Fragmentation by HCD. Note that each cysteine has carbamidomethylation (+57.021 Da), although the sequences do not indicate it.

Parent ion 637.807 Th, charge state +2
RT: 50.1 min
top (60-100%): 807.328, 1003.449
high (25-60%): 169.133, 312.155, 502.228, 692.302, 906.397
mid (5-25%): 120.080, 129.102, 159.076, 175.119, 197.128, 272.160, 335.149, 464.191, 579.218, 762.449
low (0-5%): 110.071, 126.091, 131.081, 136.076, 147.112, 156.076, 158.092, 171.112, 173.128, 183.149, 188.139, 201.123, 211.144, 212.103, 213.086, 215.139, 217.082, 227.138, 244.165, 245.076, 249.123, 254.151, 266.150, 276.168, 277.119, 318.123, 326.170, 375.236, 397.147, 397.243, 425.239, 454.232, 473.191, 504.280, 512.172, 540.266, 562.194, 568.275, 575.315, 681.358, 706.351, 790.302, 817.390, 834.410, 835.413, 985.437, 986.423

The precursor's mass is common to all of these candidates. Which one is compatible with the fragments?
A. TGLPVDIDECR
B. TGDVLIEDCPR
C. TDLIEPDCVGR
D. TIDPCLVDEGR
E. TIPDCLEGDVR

A = TGLPVDIDECR. For the b and y ions, the match counts are 11 for A, 3 for B, 2 for C, 2 for D and 2 for E.

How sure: 0.99
Fragment ions: y1 at 175.119 | y2 at 335.149 | y3 at 464.191 | y4 at 579.218 | y5 at 692.302 | y6 at 807.328 | y7 at 906.397 | y8 at 1003.449 | y8++ at 502.228 | b2 at 159.076 | b3 at 272.160 | y1-NH3 at 158.092 | y2-NH3 at 318.123 | y4-NH3 at 562.194 | y6-NH3 at 790.302 | y8-H2O at 985.437 | y8-NH3 at 986.423 | b3-H2O at 254.151 | a2 at 131.081 | a3 at 244.165 | internal-PV-CO at 169.133 | internal-GL at 171.112 | internal-LP-CO at 183.149 | internal-PV at 197.128 | internal-LP at 211.144 | internal-DE-CO at 217.082 | internal-DE at 245.076 | internal-PVD at 312.155 | internal-LPVD at 425.239 | internal-PVDID at 540.266